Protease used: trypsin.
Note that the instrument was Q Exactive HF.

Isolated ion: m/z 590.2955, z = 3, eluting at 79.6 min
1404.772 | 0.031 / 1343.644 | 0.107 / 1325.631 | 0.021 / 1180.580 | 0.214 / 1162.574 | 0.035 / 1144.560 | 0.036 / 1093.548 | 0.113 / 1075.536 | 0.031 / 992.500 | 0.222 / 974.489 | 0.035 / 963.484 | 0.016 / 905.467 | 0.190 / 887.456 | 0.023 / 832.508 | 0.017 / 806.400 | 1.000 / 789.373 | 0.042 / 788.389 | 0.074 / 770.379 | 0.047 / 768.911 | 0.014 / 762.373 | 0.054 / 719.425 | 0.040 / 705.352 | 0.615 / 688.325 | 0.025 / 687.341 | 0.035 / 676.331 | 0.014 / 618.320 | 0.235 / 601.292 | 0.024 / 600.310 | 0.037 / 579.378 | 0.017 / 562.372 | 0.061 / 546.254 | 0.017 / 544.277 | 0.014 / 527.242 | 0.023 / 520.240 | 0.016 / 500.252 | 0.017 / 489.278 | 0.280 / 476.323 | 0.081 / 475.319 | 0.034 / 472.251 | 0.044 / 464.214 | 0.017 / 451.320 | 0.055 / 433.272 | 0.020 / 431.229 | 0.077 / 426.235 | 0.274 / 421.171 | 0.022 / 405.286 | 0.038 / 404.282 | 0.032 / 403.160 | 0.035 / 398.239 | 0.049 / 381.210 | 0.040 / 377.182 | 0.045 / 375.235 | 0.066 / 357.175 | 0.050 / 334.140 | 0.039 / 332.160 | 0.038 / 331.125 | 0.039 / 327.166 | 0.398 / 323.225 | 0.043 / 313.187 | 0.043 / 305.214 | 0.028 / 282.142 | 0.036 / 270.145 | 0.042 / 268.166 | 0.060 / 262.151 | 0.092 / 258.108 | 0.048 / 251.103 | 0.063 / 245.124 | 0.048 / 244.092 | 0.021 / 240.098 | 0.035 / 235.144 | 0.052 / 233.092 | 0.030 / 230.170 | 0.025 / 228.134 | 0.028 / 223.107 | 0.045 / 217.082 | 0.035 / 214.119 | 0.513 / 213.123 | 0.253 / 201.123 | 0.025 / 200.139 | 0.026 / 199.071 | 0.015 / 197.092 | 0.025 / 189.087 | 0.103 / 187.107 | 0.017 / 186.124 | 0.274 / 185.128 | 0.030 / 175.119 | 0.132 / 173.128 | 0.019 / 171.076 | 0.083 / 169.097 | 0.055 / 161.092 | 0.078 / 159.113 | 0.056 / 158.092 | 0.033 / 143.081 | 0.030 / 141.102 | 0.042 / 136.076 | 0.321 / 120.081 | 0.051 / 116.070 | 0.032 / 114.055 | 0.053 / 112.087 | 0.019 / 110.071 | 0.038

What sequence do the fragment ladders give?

Neutral precursor mass: 1767.865 Da, from m/z 590.2955 at charge 3+.

y-ion ladder, read starting at the C-terminus, from H2O plus a proton (19.018):
y1 175.119: +156.101 = R
y2 262.151: +87.032 = S
y3 375.235: +113.084 = L/I
y4 489.278: +114.043 = N
y5 618.320: +129.042 = E
y6 705.352: +87.032 = S
y7 806.400: +101.048 = T
y8 905.467: +99.067 = V
y9 992.500: +87.033 = S
y10 1093.548: +101.048 = T
y11 1180.580: +87.032 = S
y12 1343.644: +163.064 = Y
Between the last y ion and the whole peptide (MH+): 425.23 = a gap that this step does not resolve

From a start of one proton (1.007), the b ions read from the N-terminal end:
b1 114.055: +113.048 = A with the terminal +42.01
b2 213.123: +99.068 = V
b3 327.166: +114.043 = N
b4 426.235: +99.069 = V
b6 676.331: +250.096 = a gap that fits S + Y (order open)
b 963.484: +287.153 = a gap that fits M + R (order open)

Peptide match [Acetyl]-AVNVYSTSVTSENLSR; calc. mass 1767.864 Da. The mass differences alone cannot distinguish L from I.

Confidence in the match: confident
Fragment ions: 175.119 (y1); 262.151 (y2); 375.235 (y3); 489.278 (y4); 618.320 (y5); 705.352 (y6); 806.400 (y7); 905.467 (y8); 992.500 (y9); 1093.548 (y10); 1180.580 (y11); 1343.644 (y12); 114.055 (b1); 213.123 (b2); 327.166 (b3); 426.235 (b4); 676.331 (b6); 963.484 (b9); 158.092 (y1-NH3); 245.124 (y2-NH3); 472.251 (y4-NH3); 600.310 (y5-H2O); 601.292 (y5-NH3); 687.341 (y6-H2O); 688.325 (y6-NH3); 788.389 (y7-H2O); 789.373 (y7-NH3); 887.456 (y8-H2O); 974.489 (y9-H2O); 1075.536 (y10-H2O); 1162.574 (y11-H2O); 1325.631 (y12-H2O); 185.128 (a2); 398.239 (a4); 159.113 (internal SV-CO); 161.092 (internal ST-CO); 169.097 (internal SV-H2O); 171.076 (internal ST-H2O); 173.128 (internal VT-CO); 186.124 (internal VN-CO); 187.107 (internal SV); 189.087 (internal ST); 199.071 (internal SE-H2O); 200.139 (internal NL-CO); 201.123 (internal VT); 214.119 (internal VN); 217.082 (internal SE); 223.107 (internal YS-CO); 228.134 (internal NL); 233.092 (internal YS-H2O); 244.092 (internal EN); 251.103 (internal YS); 313.187 (internal VNV); 331.125 (internal SEN); 357.175 (internal ENL); 377.182 (internal NVY); 464.214 (internal NVYS); 112.087 (imm. R-NH3); 136.076 (imm. Y)